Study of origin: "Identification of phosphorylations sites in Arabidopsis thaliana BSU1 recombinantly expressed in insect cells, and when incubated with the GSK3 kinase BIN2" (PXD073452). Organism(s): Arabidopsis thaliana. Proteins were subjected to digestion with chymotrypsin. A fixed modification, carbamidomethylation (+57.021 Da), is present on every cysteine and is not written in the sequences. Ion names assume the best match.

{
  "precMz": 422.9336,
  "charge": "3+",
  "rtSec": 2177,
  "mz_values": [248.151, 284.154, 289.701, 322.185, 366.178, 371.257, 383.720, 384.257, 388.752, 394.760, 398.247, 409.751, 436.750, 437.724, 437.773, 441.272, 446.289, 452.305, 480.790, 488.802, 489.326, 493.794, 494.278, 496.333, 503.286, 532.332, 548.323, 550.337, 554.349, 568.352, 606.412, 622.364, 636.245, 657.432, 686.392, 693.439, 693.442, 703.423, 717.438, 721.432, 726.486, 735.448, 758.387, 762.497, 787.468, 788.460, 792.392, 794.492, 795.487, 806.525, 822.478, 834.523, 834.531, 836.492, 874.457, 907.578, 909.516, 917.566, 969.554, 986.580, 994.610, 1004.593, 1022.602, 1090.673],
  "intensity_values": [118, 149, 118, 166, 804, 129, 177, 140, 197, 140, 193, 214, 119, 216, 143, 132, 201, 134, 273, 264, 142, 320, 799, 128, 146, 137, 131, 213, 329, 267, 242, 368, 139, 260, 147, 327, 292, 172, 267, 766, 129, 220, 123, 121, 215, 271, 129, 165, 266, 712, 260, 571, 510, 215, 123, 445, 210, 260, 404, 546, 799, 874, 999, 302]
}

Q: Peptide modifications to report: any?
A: No, nothing to report.

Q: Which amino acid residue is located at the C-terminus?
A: Leucine or isoleucine, i.e. L/I.

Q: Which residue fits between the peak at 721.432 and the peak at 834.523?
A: Taking the difference yields 113.091, in agreement with leucine or isoleucine (L/I), residue mass 113.084.

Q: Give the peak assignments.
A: 366.178 (b_3), 494.278 (b_4), 503.286 (b_9-NH3^2+), 568.352 (b_10^2+), 622.364 (b_5), 693.442 (a_6), 703.423 (b_6-H2O), 721.432 (b_6), 806.525 (a_7), 834.523 (b_7), 994.610 (a_9), 1004.593 (b_9-H2O), 1022.602 (b_9)

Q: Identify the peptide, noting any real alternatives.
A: {"DLHKKVISTLL": 0.99}

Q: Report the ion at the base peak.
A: Ion b_9 is the peak at m/z 1022.602: the first 9 residues (DLHKKVIST), charge 1+.

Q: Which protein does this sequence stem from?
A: Serine/threonine-protein phosphatase BSU1 (BSU1, Q9LR78), residues 451 to 461; it is shared, with other genes numbering 1.

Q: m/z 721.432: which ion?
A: m/z 721.432: b_6, the first 6 residues (DLHKKV), charge 1+.

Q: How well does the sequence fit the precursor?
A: With a calculated m/z of 422.9309, the error comes to +6.5 ppm.